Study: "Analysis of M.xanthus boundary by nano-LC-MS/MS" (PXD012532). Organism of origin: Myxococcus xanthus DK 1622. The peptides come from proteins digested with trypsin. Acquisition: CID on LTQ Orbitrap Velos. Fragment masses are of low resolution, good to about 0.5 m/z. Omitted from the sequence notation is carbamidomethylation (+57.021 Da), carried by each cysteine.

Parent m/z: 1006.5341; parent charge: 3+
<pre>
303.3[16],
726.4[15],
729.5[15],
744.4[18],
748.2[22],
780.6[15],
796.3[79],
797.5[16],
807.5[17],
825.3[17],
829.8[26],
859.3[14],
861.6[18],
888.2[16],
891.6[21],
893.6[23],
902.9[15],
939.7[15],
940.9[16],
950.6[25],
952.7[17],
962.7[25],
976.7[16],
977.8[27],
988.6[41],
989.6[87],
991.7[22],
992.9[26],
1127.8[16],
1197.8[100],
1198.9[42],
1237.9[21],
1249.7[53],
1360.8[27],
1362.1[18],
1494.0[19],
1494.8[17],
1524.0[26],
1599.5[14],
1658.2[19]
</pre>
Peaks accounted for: y3 (303.3); b16^2 (748.2); b8 (797.5); y9 or b17^2 (829.8); b10 (939.7); y13 (1197.8); y13+i (1198.9); b13 (1237.9); y14 (1360.8); y15 (1524.0); b17 (1658.2)
Matches: {"LLPTSDAVAANALSAVYYPDGVDAALVGGVK": "90%"}
Molecular formula: C136H217N33O44
Bond coverage: 7 of 30
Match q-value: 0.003
Protein match: Aminotransferase, class V (MXAN_0256, Q1DFN6)
Observed mass: 3016.580 Da